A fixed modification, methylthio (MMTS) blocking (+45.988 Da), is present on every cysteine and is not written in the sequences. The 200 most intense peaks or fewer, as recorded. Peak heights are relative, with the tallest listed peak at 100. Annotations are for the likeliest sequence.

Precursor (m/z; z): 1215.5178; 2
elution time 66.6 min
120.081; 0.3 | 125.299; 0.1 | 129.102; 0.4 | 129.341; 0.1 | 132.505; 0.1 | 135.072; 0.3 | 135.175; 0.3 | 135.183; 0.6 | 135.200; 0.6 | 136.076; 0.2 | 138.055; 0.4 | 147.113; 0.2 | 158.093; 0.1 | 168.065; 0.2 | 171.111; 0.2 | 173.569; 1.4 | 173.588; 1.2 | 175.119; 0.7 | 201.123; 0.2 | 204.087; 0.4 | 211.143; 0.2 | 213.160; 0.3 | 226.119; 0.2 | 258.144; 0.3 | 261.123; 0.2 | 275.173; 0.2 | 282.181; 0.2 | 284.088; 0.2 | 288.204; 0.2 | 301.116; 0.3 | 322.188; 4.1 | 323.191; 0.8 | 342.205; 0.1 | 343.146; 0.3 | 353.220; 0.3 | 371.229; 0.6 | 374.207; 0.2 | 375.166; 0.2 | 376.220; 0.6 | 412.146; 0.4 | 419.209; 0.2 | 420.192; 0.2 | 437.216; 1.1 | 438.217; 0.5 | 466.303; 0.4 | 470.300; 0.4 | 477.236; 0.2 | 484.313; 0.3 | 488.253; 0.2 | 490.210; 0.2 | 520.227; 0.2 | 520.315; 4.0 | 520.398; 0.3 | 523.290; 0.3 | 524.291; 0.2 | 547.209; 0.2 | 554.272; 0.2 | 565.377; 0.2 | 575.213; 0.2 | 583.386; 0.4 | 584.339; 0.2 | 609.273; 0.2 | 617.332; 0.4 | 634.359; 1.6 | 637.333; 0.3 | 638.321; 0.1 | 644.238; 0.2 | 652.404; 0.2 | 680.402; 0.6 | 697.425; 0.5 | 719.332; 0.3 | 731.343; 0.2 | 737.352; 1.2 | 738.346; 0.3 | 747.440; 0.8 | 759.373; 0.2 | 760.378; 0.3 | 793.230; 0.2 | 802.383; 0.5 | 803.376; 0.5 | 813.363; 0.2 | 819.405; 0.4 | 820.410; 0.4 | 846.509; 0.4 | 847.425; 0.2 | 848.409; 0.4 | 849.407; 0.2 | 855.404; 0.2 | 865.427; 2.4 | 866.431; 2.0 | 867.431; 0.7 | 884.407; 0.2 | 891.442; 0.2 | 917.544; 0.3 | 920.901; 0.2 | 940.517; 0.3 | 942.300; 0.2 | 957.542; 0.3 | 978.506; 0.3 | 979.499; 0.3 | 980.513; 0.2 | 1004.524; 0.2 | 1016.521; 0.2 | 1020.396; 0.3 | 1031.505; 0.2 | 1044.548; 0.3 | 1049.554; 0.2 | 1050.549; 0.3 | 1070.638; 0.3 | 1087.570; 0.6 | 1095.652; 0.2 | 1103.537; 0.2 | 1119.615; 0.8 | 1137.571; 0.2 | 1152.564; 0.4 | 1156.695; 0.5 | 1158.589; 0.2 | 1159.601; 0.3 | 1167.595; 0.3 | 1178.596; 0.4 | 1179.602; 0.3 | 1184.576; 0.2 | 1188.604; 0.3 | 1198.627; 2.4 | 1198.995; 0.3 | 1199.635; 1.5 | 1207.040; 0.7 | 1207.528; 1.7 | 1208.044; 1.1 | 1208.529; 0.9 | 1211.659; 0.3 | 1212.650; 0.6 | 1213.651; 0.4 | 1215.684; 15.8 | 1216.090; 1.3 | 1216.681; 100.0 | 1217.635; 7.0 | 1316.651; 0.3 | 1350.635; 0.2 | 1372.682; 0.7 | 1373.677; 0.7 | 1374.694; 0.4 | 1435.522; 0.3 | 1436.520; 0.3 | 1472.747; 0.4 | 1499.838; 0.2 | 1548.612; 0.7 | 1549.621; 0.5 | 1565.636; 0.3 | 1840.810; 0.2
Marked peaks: [(120.081, "F immonium"), (129.102, "y1-H2O+"), (147.113, "y1+"), (158.093, "a2+"), (258.144, "y2-NH3+"), (275.173, "y2+"), (284.088, "b3-NH3+"), (301.116, "b3+"), (376.220, "y3+"), (412.146, "b4-NH3+"), (523.290, "y4+"), (575.213, "b5-NH3+"), (637.333, "y5+"), (847.425, "y7-H2O+"), (848.409, "y7-NH3+"), (849.407, "y7-NH3+ iso1"), (865.427, "y7+"), (866.431, "y7+ iso1"), (867.431, "y7+ iso2"), (978.506, "y8+"), (1049.554, "y9+"), (1050.549, "y9+ iso1"), (1178.596, "y10+"), (1179.602, "y10+ iso1"), (1372.682, "y12+"), (1373.677, "y12+ iso1"), (1435.522, "b13-NH3+"), (1436.520, "b13-NH3+ iso1"), (1548.612, "b14-NH3+"), (1549.621, "b14-NH3+ iso1"), (1565.636, "b14+")]
Assignment: QGDQYSCMVGHEALPMNFTQK
Estimated confidence: 90%
PTMs: only the fixed ones
Precursor error: -2.5 ppm
Cleavages seen: 11 of 20
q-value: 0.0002
Residues the ladder does not order: Q1-D3, Q4-V9, G10-H11, P15-M16

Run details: Sample from Mus musculus. Peptides were produced with trypsin as the protease. Instrument and fragmentation method: Orbitrap Fusion ETD, HCD.